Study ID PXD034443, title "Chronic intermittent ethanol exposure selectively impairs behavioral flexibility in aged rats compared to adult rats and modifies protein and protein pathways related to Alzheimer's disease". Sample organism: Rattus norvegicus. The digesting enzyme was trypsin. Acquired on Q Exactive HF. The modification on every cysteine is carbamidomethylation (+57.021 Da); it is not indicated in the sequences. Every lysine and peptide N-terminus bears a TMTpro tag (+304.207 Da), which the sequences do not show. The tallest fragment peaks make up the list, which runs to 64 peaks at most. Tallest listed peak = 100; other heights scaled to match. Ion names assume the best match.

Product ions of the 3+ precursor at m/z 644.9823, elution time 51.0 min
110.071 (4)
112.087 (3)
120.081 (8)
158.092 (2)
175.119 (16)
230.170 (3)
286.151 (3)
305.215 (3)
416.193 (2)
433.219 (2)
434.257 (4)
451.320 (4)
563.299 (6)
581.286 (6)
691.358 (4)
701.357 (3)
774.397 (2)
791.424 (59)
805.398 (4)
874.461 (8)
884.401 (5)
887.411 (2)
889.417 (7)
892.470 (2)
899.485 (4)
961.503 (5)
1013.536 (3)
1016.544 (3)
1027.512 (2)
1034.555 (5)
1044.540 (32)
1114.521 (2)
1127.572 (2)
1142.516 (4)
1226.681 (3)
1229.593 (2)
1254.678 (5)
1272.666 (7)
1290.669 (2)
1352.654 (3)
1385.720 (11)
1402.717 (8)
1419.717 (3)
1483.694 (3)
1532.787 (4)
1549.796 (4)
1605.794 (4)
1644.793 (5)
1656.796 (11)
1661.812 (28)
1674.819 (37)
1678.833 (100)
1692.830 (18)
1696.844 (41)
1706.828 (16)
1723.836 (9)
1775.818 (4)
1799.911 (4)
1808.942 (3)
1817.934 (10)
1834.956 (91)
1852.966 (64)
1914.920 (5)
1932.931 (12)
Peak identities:
m/z 175.119: y1+ +R
m/z 581.286: y4+ +MFQ
m/z 791.424: y6+ +PL
m/z 434.257: b1+ +E
m/z 563.299: b2+ +E
m/z 691.358: b3+ +Q
m/z 805.398: b4+ +N
m/z 961.503: b5+ +R
m/z 1142.516: b6+ +T[+79.9663]
m/z 1352.654: b8+ +PL
m/z 1483.694: b9+ +M
m/z 158.092: y1-NH3+
m/z 286.151: y2-NH3+
m/z 433.219: y3-NH3+
m/z 774.397: y6-NH3+
m/z 874.461: y7-H3PO4+
m/z 1272.666: y10-H3PO4+
m/z 701.357: y11-H3PO4++
m/z 1044.540: b6-H3PO4+
m/z 1254.678: b8-H3PO4+
m/z 1385.720: b9-H3PO4+
m/z 1532.787: b10-H3PO4+
m/z 1114.521: a6+
m/z 1932.931: parent+
m/z 112.087: Imm-R-NH3
m/z 120.081: Imm-F
m/z 305.215: cleaved tag
Proposed sequence: EEQNRT[+79.9663]PLMFQR (99%)
Modifications: phosphorylation on T6
Chemical formula: C73[13C]7H131N22[15N]2O27PS
Calculated mass: 1931.9249 Da
Bonds covered: 9 of 11